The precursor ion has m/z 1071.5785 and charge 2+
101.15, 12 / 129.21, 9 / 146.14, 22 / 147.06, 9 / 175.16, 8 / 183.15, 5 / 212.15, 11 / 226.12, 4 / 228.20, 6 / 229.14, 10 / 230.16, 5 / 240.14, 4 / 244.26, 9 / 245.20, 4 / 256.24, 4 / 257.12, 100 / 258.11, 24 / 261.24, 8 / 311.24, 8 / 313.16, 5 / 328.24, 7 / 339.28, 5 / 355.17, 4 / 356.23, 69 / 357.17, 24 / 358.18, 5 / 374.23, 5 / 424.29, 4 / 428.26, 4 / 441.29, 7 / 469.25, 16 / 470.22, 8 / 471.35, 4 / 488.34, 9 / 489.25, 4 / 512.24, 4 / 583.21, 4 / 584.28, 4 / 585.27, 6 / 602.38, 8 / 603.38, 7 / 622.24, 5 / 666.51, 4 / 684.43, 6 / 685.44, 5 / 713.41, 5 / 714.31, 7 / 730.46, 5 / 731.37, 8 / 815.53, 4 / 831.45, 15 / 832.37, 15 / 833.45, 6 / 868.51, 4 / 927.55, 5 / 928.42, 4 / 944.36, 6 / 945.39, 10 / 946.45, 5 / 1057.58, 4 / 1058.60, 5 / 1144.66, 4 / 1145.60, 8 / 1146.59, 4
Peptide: [+57.0215]-AQVINTNSLSLLTQNNLNK
Confidence: about even, 60%
Other candidates: [+57.0215]-AQVINTNSLSLITQNNINK (less likely, 25%)
These differ only by I and L, which have the same mass.
Measured neutral mass: 2141.142 Da
Ion assignments (first sequence): y2 261.24; y3 374.23; y4 488.34; y5 602.38; y6 730.46; y7 831.45; y10 1144.66; b2 257.12; b3 356.23; b4 469.25; b5 583.21; b6 684.43; y5-NH3 585.27; y6-NH3 713.41; y8-NH3 927.55; b2-NH3 240.14; b3-NH3 339.28; b6-H2O 666.51; b8-NH3 868.51; a1 101.15; a2 229.14; a3 328.24; a4 441.29; b1 or y1-H2O 129.21; b3 isotope 357.17

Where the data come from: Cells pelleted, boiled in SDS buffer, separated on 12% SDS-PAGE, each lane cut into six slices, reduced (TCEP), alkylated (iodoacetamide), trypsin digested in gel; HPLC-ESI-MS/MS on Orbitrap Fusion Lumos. Sample details: organism: Salmonella enterica serovar Typhimurium; material: cells; medium: M9CA medium with glucose. Proteins were subjected to digestion with trypsin. Run on Orbitrap Fusion Lumos. The fragment scans are low resolution (about ±0.5 m/z).